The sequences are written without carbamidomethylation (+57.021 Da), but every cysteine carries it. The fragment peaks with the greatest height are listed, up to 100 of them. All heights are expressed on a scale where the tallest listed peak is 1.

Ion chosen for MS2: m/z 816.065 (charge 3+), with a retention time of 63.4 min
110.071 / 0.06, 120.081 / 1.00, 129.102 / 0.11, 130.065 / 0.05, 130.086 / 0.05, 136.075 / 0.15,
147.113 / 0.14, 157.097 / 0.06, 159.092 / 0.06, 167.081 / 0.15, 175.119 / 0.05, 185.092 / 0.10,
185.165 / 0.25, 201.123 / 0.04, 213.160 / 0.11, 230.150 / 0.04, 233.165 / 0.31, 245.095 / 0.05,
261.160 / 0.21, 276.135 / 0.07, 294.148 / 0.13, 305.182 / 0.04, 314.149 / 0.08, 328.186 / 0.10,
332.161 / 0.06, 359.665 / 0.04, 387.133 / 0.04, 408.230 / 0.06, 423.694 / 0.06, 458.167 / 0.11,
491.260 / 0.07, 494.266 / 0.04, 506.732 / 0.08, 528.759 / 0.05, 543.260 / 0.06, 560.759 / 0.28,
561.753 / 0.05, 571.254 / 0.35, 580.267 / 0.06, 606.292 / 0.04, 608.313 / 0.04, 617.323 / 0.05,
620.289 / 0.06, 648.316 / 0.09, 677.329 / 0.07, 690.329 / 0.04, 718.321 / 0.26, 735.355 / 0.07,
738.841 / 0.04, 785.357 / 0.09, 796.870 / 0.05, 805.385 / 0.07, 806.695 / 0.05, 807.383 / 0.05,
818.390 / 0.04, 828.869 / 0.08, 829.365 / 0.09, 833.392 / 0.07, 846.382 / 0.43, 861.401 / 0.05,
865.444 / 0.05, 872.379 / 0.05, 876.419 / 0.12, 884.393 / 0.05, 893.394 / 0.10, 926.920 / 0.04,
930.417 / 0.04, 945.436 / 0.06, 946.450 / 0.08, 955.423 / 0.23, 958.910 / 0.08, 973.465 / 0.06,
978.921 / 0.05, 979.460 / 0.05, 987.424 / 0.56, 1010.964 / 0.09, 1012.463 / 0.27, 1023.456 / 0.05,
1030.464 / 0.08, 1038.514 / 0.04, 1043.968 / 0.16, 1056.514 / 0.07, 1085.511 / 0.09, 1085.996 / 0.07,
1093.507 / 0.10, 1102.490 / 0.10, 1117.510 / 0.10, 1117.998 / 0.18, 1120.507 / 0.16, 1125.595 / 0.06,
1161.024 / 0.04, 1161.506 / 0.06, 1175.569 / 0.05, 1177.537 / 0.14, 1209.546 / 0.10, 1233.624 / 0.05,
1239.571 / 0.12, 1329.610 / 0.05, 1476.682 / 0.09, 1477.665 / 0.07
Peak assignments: 147.113 (y1 +K) | 305.182 (y3 +SA) | 491.260 (y4 +W) | 606.292 (y5 +D) | 677.329 (y6 +A) | 805.385 (y7 +Q) | 876.419 (y8 +A) | 1023.456 (y9 +M(ox)) | 1120.507 (y10 +P) | 560.759 (y10++) | 1093.507 (y19++) | 261.160 (b2 +FL) | 408.230 (b3 +F) | 865.444 (b7) | 1125.595 (b9 +FL) | 129.102 (y1-H2O) | 130.086 (y1-NH3) | 201.123 (y2-NH3) | 1056.514 (y10-CH4SO) | 1102.490 (y10-H2O) | 528.759 (y10-CH4SO++) | 233.165 (a2) | 120.081 (imm F) | 159.092 (imm W)
Hits:
#1 FLFVDKDFLNSPM(ox)AQADWSAK (confident, 99%)
Modifications: oxidation on M13
Share of listed intensity explained: 31%
Neutral mass: 2445.173 Da
Residues whose order the peaks leave open: F1-L2, V4-D7, F8-L9, N10-S11, S19-A20

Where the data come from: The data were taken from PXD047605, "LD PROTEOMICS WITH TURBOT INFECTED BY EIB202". Source species: Scophthalmus maximus. For digestion, trypsin was used. Mass spectrometer Q Exactive HF, fragmentation HCD.